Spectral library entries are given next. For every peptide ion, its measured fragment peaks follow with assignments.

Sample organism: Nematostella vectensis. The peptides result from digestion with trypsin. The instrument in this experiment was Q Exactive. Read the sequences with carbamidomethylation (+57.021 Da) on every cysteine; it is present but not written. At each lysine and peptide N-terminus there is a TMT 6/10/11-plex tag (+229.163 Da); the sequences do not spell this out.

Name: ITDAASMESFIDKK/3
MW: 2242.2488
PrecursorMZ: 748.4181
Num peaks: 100
101.070 4
102.054 7 immonium E
104.052 6 immonium M
110.070 43
115.086 2
120.080 19 immonium F
136.074 15
140.045 8
156.075 3
158.090 3
158.134 10
168.063 3
174.053 4
175.117 18
176.158 16
183.147 3
188.158 7
197.126 3
217.079 5
225.096 3
229.164 5
230.167 100 tag ion
248.178 9
266.076 3
267.105 2
288.116 3 int TDA
288.198 2
307.102 3
315.256 13 a1
325.111 2
343.249 17 b1
345.194 5
369.207 3
376.271 38 y1
425.247 4
433.292 7
442.273 2
444.297 3 b2
447.308 2
470.304 3
473.323 3
481.320 3 y4++
489.354 5
505.315 2
539.332 3
559.323 16 b3
576.399 8
583.390 3
588.350 2
613.974 3
626.834 4
630.360 6 b4
648.240 3
667.596 6
693.892 3
701.397 6 b5
713.381 3
727.413 3
727.751 19
733.524 37 y2
742.412 3 precursor-H2O+++
742.748 10
761.407 3
770.417 5 b6-H2O
772.930 3
776.084 3
781.755 6
788.423 5 b6
837.416 4
848.550 10 y3
854.494 2
856.429 2
865.941 2
891.491 2
942.479 8 y13-NH3++
943.997 3
965.492 3
977.443 2
989.574 3
1008.043 4
1039.611 2
1043.056 11
1048.504 3 b8
1055.563 5
1080.588 3
1108.704 3 y5
1171.631 3
1195.731 8 y6
1267.665 3
1333.684 5
1338.691 6
1385.700 3
1510.700 6 b12
1676.853 4
1684.911 6 y11
1900.988 4 y13
1911.964 3
1928.960 4
2068.082 4
2086.101 34
Confidence in the match: very high, 99%